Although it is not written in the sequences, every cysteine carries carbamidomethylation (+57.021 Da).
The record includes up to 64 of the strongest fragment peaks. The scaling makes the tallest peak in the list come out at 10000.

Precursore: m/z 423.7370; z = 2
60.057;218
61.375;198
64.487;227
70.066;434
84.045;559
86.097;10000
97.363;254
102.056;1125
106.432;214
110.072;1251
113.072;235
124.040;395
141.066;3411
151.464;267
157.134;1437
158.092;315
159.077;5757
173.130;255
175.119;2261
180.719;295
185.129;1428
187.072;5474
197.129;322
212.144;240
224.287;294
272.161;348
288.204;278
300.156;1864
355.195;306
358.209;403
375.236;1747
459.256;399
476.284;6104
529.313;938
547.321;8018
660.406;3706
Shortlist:
1) GELATSLR (confidence 99%)
PTMs: none
Monoisotopic mass: 845.4607 Da
Mass error: -1.5 ppm
Intensity explained: 86%
Cleavages seen: 6 of 7
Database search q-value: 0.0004
Protein: Proteasome subunit beta (SMACR_04055, A0A8S8ZZJ0)
Residues: 86-93
Species: Sordaria macrospora
Neutral mass: 845.459 Da
Fragment matches:
60.057;218 ?
61.375;198 ?
64.487;227 ?
70.066;434 ?
84.045;559 imm(E-18)
86.097;10000 imm(L/I)
97.363;254 ?
102.056;1125 imm(E)
106.432;214 ?
110.072;1251 ?
113.072;235 ?
124.040;395 ?
141.066;3411 ?
151.464;267 ?
157.134;1437 int(LA-28)
158.092;315 y1-17
159.077;5757 a2
173.130;255 ?
175.119;2261 y1
180.719;295 ?
185.129;1428 int(LA)
187.072;5474 b2
197.129;322 ?
212.144;240 ?
224.287;294 ?
272.161;348 a3
288.204;278 y2
300.156;1864 b3
355.195;306 ?
358.209;403 y3-17
375.236;1747 y3
459.256;399 y4-17
476.284;6104 y4
529.313;938 y5-18
547.321;8018 y5
660.406;3706 y6

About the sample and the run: The specimen is from Sordaria macrospora. Sample details: genotype: wild type; medium: SWG medium. For digestion, trypsin was used. Recorded with HCD fragmentation (instrument: Q Exactive HF).